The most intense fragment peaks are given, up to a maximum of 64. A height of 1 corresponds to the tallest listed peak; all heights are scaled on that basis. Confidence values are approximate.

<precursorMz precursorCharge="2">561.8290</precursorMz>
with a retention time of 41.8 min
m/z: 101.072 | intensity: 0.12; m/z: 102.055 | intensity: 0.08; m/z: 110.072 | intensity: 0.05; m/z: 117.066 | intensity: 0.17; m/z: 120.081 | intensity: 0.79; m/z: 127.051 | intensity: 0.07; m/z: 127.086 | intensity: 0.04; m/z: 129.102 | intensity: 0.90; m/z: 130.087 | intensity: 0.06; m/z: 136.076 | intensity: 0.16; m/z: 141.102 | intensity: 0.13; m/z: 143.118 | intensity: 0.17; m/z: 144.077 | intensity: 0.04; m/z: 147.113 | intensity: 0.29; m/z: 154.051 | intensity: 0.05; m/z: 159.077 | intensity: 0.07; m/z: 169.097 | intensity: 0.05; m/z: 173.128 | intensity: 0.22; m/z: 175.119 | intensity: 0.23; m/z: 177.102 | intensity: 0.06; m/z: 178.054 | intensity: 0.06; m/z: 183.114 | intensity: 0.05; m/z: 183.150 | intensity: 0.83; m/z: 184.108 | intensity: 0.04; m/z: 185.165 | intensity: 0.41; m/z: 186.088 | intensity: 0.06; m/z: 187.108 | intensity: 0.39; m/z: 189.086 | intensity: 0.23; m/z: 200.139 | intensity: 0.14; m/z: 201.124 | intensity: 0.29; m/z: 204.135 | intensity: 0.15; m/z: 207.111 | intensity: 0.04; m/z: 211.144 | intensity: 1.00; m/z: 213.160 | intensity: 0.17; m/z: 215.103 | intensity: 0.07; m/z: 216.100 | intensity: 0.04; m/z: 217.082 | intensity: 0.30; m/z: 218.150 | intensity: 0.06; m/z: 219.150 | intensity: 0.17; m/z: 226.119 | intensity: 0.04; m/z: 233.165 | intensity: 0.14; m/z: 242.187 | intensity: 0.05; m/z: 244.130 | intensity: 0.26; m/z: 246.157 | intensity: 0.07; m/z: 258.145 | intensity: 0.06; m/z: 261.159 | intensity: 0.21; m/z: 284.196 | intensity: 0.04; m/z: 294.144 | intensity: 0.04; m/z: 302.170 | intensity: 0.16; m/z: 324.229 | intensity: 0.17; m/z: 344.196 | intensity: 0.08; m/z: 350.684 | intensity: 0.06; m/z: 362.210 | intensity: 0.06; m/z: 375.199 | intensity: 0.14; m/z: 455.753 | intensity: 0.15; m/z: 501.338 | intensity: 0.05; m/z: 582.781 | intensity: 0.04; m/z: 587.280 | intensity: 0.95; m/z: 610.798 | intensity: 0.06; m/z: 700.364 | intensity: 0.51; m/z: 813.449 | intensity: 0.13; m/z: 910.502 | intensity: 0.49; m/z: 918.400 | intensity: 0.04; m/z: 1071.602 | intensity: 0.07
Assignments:
  175.119 y1 +R
  246.157 y2 +A
  375.199 y3 +E
  587.280 y5 +PD
  294.144 y5^2
  700.364 y6 +I
  350.684 y6^2
  813.449 y7 +I
  910.502 y8 +P
  455.753 y8^2
  213.160 b2 +IV
  185.165 a2
  324.229 PII internal
  102.055 imm. E
Hits: {"IVPIIPDEAR": 0.95}
Modified residues: none
Elemental formula: C51H87N13O15
Bond coverage: 7 of 9
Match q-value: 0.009
Order taken from the database: I1-V2, P6-D7

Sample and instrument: Proteolysis was carried out with trypsin. Acquisition instrument: Q Exactive.